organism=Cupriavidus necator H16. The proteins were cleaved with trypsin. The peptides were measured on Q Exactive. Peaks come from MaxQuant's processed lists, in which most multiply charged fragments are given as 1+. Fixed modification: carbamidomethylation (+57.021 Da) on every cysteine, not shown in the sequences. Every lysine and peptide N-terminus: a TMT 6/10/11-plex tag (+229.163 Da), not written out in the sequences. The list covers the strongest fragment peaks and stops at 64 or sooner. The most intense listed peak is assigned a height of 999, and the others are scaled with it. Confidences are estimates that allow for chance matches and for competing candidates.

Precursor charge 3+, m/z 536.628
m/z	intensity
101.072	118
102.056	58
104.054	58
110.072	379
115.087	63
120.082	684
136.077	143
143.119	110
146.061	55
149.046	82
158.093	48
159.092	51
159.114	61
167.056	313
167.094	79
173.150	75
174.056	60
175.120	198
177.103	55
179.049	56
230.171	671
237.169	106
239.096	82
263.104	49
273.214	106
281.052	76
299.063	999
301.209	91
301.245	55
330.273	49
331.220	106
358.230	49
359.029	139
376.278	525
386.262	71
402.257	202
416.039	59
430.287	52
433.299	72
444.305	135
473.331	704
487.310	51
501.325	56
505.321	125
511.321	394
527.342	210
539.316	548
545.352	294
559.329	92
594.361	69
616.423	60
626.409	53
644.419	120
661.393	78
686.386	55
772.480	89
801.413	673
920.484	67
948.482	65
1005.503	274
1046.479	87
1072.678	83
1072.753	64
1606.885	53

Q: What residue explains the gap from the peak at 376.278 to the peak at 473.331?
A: It works out to 97.053, which fits proline (P) (residue mass 97.053).

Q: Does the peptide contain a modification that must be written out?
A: The answer is no.

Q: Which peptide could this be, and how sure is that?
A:
1. ATHFNFGMPK, probability 99%

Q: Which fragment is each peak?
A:
- 104.054: immonium M
- 110.072: immonium H
- 120.082: immonium F
- 230.171: cleaved tag
- 237.169: y2++
- 273.214: a1
- 301.209: b1
- 376.278: y1
- 402.257: b2
- 473.331: y2
- 511.321: a3
- 539.316: b3
- 661.393: y4
- 686.386: b4

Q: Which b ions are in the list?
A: b1, b2, b3 and b4.